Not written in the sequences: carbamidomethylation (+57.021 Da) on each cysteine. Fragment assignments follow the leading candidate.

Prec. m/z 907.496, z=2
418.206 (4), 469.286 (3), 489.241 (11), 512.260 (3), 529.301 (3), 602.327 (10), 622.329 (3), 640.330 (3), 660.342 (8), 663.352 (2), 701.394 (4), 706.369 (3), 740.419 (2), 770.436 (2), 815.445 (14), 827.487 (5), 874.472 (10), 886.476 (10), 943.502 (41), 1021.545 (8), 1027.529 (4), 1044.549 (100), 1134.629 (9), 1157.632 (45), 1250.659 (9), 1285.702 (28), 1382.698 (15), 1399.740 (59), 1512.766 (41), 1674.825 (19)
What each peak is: {"418.206": "y(3) +ENR", "489.241": "y(4) +A", "602.327": "y(5) +L", "701.394": "y(6) +V", "815.445": "y(7) +N", "886.476": "y(8) +A", "943.502": "y(9) +G", "1044.549": "y(10) +T", "1157.632": "y(11) +L", "1285.702": "y(12) +Q", "1399.740": "y(13) +N", "529.301": "b(5)", "770.436": "b(7) +QL", "1027.529": "y(10)-NH3", "1382.698": "y(13)-NH3", "640.330": "b(6)-NH3"}
Likeliest peptide: STLLNQLTGANVLAENR [99%]
Elemental formula: C76H132N24O27; Theoretical neutral mass: 1812.9694 Da; Intensity explained: 74%; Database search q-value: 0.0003

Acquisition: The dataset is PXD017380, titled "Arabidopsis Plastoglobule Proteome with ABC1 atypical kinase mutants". The sample is from Arabidopsis thaliana. Sample details: strain: Col-0; time: 2.5 weeks growth; medium: soil, 16 hour photoperiod. Digest: trypsin. Instrument: Q Exactive.